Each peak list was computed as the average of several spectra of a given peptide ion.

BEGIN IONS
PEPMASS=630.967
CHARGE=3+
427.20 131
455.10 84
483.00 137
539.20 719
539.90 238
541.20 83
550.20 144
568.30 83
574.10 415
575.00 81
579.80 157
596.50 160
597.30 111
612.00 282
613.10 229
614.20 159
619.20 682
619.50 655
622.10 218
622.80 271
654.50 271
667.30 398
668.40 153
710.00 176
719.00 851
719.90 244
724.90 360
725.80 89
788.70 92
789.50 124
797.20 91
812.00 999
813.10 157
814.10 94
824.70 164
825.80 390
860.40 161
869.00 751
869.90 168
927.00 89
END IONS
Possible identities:
* GPNWEDDLGGEFDKLAK (99%)
Formula: C84H123N21O29 | Calculated mass: 1889.8796 Da | Backbone bonds with an ion: 6 of 16 | From protein: Respiratory nitrate reductase 1 beta chain (narH, P11349) | Position in protein: 141-157 | Stretches of unproven order: G1-P2, G9-K17
Identified fragments:
mz,ion
455.10,b4 or b8-H2O 2+
483.00,y9 2+
539.20,y10 2+
654.50,y12 2+
719.00,y13 2+
797.20,b7-NH3
812.00,y14 2+
869.00,y15 2+

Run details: Organism: Escherichia coli. Tandem mass spectra were obtained by CID. MS2 resolution: low (0.5 m/z tolerance).